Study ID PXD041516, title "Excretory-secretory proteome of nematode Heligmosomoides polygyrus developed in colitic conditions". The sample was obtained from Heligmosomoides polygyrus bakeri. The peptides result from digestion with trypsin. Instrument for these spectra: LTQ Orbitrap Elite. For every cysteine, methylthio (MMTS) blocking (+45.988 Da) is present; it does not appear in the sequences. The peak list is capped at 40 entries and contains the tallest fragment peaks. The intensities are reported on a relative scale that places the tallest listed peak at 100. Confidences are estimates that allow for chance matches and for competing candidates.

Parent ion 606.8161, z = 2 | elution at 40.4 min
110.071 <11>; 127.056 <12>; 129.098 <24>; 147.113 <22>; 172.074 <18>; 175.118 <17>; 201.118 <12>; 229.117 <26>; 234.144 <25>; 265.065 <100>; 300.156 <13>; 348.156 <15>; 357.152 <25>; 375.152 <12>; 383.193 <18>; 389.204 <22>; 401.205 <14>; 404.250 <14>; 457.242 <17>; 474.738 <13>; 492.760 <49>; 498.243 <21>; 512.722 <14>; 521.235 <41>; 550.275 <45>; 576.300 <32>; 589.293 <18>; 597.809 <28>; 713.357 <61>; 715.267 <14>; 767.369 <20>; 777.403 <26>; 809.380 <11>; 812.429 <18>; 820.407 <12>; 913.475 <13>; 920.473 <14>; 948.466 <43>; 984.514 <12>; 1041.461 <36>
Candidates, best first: {"LDATVHGDVASK": "99%"}
PTMs: none
Calculated monoisotopic mass: 1211.6146 Da
Mass error: +2.5 ppm
Share of listed intensity explained: 45%
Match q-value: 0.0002
Organism: Heligmosomoides polygyrus
Neutral mass: 1211.618 Da
Order taken from the database: G7-D8, V9-A10
Peak identities: 110.071 = immonium H, 147.113 = y1, 229.117 = b2, 234.144 = y2, 300.156 = b3, 383.193 = b4-H2O, 401.205 = b4, 404.250 = y4, 457.242 = y9^2, 492.760 = y10^2, 550.275 = y11^2, 576.300 = y6, 597.809 = prec-H2O^2, 713.357 = y7, 809.380 = b8, 812.429 = y8, 913.475 = y9, 984.514 = y10